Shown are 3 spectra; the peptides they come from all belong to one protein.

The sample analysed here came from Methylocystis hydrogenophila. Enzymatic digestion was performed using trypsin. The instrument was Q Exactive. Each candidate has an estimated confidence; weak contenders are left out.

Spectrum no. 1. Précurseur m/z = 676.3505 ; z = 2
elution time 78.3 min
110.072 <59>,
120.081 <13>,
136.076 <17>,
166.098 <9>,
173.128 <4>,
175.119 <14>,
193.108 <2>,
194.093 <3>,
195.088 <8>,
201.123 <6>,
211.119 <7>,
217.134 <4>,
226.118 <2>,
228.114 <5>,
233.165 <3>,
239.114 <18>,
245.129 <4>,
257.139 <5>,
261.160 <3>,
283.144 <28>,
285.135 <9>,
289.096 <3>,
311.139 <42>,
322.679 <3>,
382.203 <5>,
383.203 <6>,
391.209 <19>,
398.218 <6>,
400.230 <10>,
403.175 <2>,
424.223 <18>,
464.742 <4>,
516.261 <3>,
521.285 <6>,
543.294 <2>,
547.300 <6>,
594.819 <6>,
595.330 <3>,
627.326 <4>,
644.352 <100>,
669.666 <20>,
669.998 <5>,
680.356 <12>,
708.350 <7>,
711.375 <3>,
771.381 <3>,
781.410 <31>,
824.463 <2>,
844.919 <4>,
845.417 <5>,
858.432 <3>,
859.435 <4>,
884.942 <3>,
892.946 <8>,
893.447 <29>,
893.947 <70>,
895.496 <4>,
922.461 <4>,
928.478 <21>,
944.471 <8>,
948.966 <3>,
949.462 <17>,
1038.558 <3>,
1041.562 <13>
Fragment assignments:
110.072 H immonium
120.081 F immonium
136.076 Y immonium
175.119 y1+
217.134 internal-PF-CO
226.118 internal-PQ
233.165 internal-FL-CO
245.129 internal-PF
257.139 internal-FH-CO
261.160 internal-FL
283.144 a2+
285.135 internal-FH
311.139 b2+
322.679 y5++
383.203 y3-NH3+
391.209 y6++
398.218 internal-LFH
400.230 y3+
424.223 b3+
464.742 y7++
516.261 b8-H2O++
521.285 y8++
547.300 y4+
594.819 y9++
627.326 y5-NH3+
644.352 y5+
680.356 a5+
708.350 b5+
781.410 y6+
928.478 y7+
1041.562 y8+
Putative peptide: YFLFHPFPQR
Est. probability: 99%

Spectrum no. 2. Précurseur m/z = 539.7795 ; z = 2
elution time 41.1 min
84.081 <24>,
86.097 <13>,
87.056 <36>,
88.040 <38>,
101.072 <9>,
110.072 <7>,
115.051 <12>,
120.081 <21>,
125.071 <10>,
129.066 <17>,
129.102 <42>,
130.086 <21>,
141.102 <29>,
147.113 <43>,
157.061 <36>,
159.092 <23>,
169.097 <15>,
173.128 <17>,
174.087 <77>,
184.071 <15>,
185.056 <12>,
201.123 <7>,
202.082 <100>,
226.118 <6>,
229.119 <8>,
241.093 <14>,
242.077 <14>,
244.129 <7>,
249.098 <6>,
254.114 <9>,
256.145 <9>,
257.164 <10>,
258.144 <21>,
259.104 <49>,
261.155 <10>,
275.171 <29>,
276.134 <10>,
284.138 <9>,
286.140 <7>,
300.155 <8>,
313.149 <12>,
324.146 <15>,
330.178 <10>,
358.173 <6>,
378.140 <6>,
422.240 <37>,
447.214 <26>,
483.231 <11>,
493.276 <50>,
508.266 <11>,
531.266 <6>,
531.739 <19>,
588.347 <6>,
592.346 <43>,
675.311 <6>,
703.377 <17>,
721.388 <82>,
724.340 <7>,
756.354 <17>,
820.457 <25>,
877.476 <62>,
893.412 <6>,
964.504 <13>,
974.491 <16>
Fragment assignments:
84.081 K-NH3 immonium
87.056 a1+
101.072 Q immonium
120.081 F immonium
129.102 y1-H2O+
130.086 y1-NH3+
147.113 y1+
174.087 a2+
184.071 b2-H2O+
185.056 b2-NH3+
201.123 internal-VE-CO
202.082 b2+
226.118 internal-SGV-H2O
229.119 internal-VE
241.093 b3-H2O+
242.077 b3-NH3+
244.129 internal-SGV
258.144 y2-NH3+
259.104 b3+
275.171 y2+
276.134 internal-FQ
286.140 internal-GVE
300.155 internal-EVA
330.178 a4+
358.173 b4+
422.240 y3+
493.276 y4+
531.266 precursor-NH3++
592.346 y5+
703.377 y6-H2O+
721.388 y6+
820.457 y7+
877.476 y8+
964.504 y9+
Putative peptide: NSGVEVAFQK
Est. probability: 99%

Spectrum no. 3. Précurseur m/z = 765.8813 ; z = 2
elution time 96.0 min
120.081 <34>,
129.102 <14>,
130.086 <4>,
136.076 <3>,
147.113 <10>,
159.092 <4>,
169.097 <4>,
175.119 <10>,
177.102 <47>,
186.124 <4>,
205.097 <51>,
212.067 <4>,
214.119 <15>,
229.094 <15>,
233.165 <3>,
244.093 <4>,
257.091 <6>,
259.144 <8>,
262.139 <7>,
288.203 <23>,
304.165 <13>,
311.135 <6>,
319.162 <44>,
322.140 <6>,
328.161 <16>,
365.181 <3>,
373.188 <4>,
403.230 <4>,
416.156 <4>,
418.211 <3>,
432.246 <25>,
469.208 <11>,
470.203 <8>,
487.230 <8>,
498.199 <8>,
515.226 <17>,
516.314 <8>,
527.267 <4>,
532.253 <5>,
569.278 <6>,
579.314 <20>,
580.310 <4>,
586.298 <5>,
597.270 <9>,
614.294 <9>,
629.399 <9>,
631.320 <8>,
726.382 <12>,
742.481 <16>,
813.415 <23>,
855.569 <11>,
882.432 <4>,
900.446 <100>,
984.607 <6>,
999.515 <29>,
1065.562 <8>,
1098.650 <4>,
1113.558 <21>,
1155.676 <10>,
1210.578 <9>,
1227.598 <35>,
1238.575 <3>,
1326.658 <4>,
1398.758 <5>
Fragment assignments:
120.081 F immonium
129.102 y1-H2O+
130.086 y1-NH3+
147.113 y1+
177.102 a2+
186.124 internal-VN-CO
205.097 b2+
214.119 internal-VN
229.094 internal-NN
262.139 y2+
304.165 b3+
319.162 y3+
322.140 internal-SSF
328.161 internal-VNN
418.211 b4+
432.246 y4+
469.208 internal-SSFF
515.226 b5-NH3+
532.253 b5+
579.314 y5+
631.320 b6+
726.382 y6+
813.415 y7+
882.432 y8-H2O+
900.446 y8+
999.515 y9+
1113.558 y10+
1210.578 y11-NH3+
1227.598 y11+
1326.658 y12+
Putative peptide: GFVNNVSSFFIGDK
Est. probability: 99%

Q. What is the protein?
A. TonB-dependent receptor (F7D13_11040, A0ABX6EM50, Methylocystis rosea).

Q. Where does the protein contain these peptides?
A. GFVNNVSSFFIGDK (237-250), NSGVEVAFQK (678-687), YFLFHPFPQR (815-824).

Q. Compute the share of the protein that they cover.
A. Coverage 4% (34/866 residues).